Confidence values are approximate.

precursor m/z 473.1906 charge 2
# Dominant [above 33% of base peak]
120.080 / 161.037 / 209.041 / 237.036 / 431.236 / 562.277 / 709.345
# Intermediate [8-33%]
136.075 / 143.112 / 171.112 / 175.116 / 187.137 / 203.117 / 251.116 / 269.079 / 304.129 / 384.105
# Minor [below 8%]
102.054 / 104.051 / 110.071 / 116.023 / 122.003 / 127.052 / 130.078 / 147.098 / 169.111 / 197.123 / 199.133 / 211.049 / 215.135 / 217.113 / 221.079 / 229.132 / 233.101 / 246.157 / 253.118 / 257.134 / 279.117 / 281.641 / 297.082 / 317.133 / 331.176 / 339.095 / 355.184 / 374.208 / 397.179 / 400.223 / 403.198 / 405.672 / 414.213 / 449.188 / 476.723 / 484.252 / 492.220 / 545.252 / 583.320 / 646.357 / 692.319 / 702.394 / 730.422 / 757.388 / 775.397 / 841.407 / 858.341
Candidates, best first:
  SC(mmts)FMGQAR - 99%
Modifications: methylthio (MMTS) blocking on C2 | Elemental formula: C37H60N12O11S3 | Theoretical neutral mass: 944.3667 Da | Error: -0.0 ppm | Matched intensity: 64% | Backbone bonds with an ion: 6 of 7 | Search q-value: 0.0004 | Species: Heligmosomoides polygyrus | Neutral mass: 944.367 Da | Residues whose order the peaks leave open: G5-Q6
Interpreted peaks: 175.116 y1, 246.157 y2, 431.236 y4, 562.277 y5, 281.641 y5²⁺, 709.345 y6, 858.341 y7, 237.036 b2, 384.105 b3, 229.132 y2-NH3, 414.213 y4-NH3, 545.252 y5-NH3, 692.319 y6-NH3, 209.041 a2, 279.117 internal FM, 104.051 imm. M, 120.080 imm. F

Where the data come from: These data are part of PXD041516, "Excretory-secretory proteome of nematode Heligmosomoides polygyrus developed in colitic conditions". This one is from Heligmosomoides polygyrus bakeri. Recorded for this sample: material: excretory-secretory products; time: L4 stage (6 days post infection). The peptides result from digestion with trypsin. MS used: LTQ Orbitrap Elite.